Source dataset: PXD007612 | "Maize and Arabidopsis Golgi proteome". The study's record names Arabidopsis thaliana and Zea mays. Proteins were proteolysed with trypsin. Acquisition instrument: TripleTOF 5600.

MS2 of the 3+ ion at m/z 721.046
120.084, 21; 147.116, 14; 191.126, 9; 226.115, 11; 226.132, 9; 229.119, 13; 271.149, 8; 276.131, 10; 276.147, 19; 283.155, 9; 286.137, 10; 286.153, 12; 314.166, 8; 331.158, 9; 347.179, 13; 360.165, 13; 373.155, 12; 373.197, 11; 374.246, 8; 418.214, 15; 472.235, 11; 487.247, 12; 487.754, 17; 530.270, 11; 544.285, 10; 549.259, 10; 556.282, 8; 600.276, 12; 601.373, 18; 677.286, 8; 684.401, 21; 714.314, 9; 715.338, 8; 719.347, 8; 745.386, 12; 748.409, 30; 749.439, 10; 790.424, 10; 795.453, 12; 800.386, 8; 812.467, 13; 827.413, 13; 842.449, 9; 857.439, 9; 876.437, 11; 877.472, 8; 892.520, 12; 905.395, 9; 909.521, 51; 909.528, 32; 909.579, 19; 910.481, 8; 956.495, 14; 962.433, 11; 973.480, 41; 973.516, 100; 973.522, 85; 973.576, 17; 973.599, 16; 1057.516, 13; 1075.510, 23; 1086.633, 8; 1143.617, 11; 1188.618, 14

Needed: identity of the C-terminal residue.
Lysine (K).

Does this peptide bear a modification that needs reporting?
Yes, it is modified: oxidation on M15.

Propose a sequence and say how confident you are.
GAFAAQMIDLGLPQM[Oxidation]VQNLK
ID confidence: almost certain

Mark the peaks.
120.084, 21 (imm(F)); 147.116, 14 (y1); 191.126, 9 (unknown); 226.115, 11 (unknown); 226.132, 9 (unknown); 229.119, 13 (unknown); 271.149, 8 (unknown); 276.131, 10 (b3); 276.147, 19 (unknown); 283.155, 9 (unknown); 286.137, 10 (internal DLG); 286.153, 12 (unknown); 314.166, 8 (unknown); 331.158, 9 (unknown); 347.179, 13 (b4); 360.165, 13 (internal MID); 373.155, 12 (internal PQM[Oxidation]); 373.197, 11 (internal QMI); 374.246, 8 (y3); 418.214, 15 (b5); 472.235, 11 (unknown); 487.247, 12 (y8++); 487.754, 17 (unknown); 530.270, 11 (unknown); 544.285, 10 (unknown); 549.259, 10 (unknown); 556.282, 8 (unknown); 600.276, 12 (internal PQM[Oxidation]VQ); 601.373, 18 (y5); 677.286, 8 (b7); 684.401, 21 (y6-CH4SO); 714.314, 9 (unknown); 715.338, 8 (unknown); 719.347, 8 (unknown); 745.386, 12 (unknown); 748.409, 30 (y6); 749.439, 10 (unknown); 790.424, 10 (b8); 795.453, 12 (unknown); 800.386, 8 (unknown); 812.467, 13 (y7-CH4SO); 827.413, 13 (unknown); 842.449, 9 (unknown); 857.439, 9 (unknown); 876.437, 11 (y7); 877.472, 8 (unknown); 892.520, 12 (unknown); 905.395, 9 (b9); 909.521, 51 (y8-CH4SO); 909.528, 32 (unknown); 909.579, 19 (unknown); 910.481, 8 (unknown); 956.495, 14 (y8-NH3); 962.433, 11 (unknown); 973.480, 41 (unknown); 973.516, 100 (y8); 973.522, 85 (unknown); 973.576, 17 (unknown); 973.599, 16 (unknown); 1057.516, 13 (b11-H2O); 1075.510, 23 (b11); 1086.633, 8 (y9); 1143.617, 11 (y10); 1188.618, 14 (b12)

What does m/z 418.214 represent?
The annotation at m/z 418.214 is b5, which stands for the first 5 residues (GAFAA), charge 1+.

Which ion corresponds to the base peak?
The peak at m/z 973.516 is y8: the last 8 residues (PQMVQNLK), charge 1+.